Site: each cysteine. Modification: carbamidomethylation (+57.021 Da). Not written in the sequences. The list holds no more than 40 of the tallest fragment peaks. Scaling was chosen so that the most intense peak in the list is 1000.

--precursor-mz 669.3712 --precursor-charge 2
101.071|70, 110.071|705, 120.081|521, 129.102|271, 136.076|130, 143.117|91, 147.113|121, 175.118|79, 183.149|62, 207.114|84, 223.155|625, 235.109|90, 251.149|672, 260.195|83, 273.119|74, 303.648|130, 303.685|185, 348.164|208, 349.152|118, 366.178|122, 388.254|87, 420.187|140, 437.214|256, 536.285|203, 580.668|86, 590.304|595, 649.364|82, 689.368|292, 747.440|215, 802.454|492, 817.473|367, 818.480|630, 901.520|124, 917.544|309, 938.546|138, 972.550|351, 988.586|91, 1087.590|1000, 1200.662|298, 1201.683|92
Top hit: HLDAVLVPGGFGR [0.99]
Formula: C61H96N18O16; Error: +2.0 ppm; Cleavages seen: 8 of 12; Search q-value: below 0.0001; Observed mass: 1336.728 Da
Annotated peaks:
101.071|70 = ?, 110.071|705 = H immonium, 120.081|521 = F immonium, 129.102|271 = ?, 136.076|130 = ?, 143.117|91 = ?, 147.113|121 = ?, 175.118|79 = y1, 183.149|62 = ?, 207.114|84 = ?, 223.155|625 = a2, 235.109|90 = ?, 251.149|672 = b2, 260.195|83 = ?, 273.119|74 = ?, 303.648|130 = ?, 303.685|185 = ?, 348.164|208 = b3-18, 349.152|118 = ?, 366.178|122 = b3, 388.254|87 = ?, 420.187|140 = ?, 437.214|256 = b4, 536.285|203 = b5, 580.668|86 = ?, 590.304|595 = y6, 649.364|82 = b6, 689.368|292 = y7, 747.440|215 = ?, 802.454|492 = y8, 817.473|367 = ?, 818.480|630 = ?, 901.520|124 = y9, 917.544|309 = ?, 938.546|138 = ?, 972.550|351 = y10, 988.586|91 = ?, 1087.590|1000 = y11, 1200.662|298 = y12, 1201.683|92 = ?

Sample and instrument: Biological source: Burkholderia sp. H5.7(2011). Sample conditions: strain: SRS-46; genome: SAMN08567954; material: cells; treatment: uranyl nitrate; dose: 1000 µM uranium; time: 1 day; medium: 4 M medium with 0.04% yeast extract. The digestion used trypsin. MS/MS acquired on Q Exactive.